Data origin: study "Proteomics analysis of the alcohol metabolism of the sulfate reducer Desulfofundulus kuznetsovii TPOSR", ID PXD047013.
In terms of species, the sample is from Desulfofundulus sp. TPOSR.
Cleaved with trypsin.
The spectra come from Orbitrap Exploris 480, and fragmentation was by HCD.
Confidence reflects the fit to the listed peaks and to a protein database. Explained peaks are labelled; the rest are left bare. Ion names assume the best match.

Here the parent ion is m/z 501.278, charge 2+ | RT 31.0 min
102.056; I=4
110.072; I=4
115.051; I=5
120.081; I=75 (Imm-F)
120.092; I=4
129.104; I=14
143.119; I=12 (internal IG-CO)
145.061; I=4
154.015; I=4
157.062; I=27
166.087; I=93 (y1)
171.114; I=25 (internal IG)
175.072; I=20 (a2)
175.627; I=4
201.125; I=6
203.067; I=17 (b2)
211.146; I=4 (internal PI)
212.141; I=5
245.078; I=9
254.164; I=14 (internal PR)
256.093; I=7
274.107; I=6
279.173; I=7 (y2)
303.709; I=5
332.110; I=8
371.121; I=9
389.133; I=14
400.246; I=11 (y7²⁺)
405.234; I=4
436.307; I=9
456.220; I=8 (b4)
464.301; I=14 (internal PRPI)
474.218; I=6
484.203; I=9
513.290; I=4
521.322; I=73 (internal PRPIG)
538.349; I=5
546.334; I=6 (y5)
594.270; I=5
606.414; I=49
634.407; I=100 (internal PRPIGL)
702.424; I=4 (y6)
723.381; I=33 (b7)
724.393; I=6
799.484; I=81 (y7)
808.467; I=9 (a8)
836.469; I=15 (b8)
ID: SDPRPIGLF
Certainty: very strong
Calculated mass: 1000.5342 Da
Intensity explained: 72%
Bond coverage: 5 of 8
Protein: Glutamate racemase (murI, A0A1M6J020)
Specificity: one end was not made by the enzyme
Order not fixed by the main ion series: S1-D2, P5-G7